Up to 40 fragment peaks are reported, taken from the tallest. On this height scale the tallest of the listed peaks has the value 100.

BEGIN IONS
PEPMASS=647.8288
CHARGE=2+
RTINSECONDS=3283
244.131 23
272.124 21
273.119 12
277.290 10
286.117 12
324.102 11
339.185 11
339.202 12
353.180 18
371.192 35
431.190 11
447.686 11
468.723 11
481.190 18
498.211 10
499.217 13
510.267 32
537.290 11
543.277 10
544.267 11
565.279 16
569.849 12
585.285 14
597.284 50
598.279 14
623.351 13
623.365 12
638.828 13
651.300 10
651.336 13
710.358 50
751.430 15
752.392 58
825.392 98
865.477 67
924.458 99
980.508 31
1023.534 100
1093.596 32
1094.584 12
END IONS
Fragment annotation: 498.21 is y3 +C(cam)YR, 597.28 is y4 +V, 710.36 is y5 +L, 825.39 is y6 +D, 924.46 is y7 +V, 1023.53 is y8 +V, 272.12 is b2 +(cam)-DV, 371.19 is b3 +V, 585.29 is b5 +VD, 481.19 is y3-NH3, 353.18 is b3-H2O, 244.13 is a2, 324.10 is internal-C(cam)Y
Potential peptides: {"(cam)-DVVVDLVC(cam)YR": "65%", "D(cam)VVVDLVC(cam)YR": "5%"}
Measured neutral mass: 1293.643 Da

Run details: Origin (species): Homo sapiens. Conditions of this sample: strain: FreeStyle 293-F; material: cells; treatment: vehicle (DMSO); time: 10 min. Proteolysis: trypsin.